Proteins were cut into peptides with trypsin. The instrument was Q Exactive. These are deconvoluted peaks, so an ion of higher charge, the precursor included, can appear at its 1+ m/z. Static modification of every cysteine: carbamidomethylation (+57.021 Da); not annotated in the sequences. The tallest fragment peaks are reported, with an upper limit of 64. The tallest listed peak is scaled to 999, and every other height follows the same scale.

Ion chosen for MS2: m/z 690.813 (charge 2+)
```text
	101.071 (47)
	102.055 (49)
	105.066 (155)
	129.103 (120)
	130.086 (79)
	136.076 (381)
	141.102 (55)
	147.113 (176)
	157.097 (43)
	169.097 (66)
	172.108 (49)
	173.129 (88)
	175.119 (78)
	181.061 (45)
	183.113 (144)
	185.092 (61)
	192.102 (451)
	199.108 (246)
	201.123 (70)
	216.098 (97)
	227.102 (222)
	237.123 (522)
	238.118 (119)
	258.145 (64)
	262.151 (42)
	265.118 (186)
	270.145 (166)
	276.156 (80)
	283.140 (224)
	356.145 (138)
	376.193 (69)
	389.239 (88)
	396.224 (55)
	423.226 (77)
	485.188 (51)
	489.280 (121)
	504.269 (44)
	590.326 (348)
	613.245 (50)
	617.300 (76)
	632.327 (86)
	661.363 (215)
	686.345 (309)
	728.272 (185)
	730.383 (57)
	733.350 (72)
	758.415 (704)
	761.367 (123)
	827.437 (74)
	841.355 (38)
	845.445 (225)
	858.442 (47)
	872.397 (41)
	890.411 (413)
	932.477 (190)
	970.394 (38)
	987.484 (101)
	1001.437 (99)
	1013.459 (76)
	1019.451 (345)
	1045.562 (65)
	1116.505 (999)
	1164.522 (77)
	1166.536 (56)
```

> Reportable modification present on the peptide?
Negative.

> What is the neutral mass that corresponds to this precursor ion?
The calculation (m/z − 1.00728) × 2 returns 1379.611 Da.

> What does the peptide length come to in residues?
11 residues long.

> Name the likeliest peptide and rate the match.
YTPEEEQDLEK
Chance of being right: 0.99
Other contenders: none found

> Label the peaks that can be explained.
101.071 (immonium Q) | 102.055 (immonium E) | 129.103 (y1-H2O) | 130.086 (y1-NH3) | 136.076 (immonium Y) | 147.113 (y1) | 237.123 (a2) | 258.145 (y2-H2O) | 265.118 (b2) | 276.156 (y2) | 356.145 (internal PEE) | 389.239 (y3) | 485.188 (internal PEEE) | 504.269 (y4) | 613.245 (internal PEEEQ) | 632.327 (y5) | 728.272 (internal PEEEQD) | 761.367 (y6) | 872.397 (y7-H2O) | 890.411 (y7) | 1001.437 (y8-H2O) | 1019.451 (y8) | 1116.505 (y9)

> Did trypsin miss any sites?
Count: 0.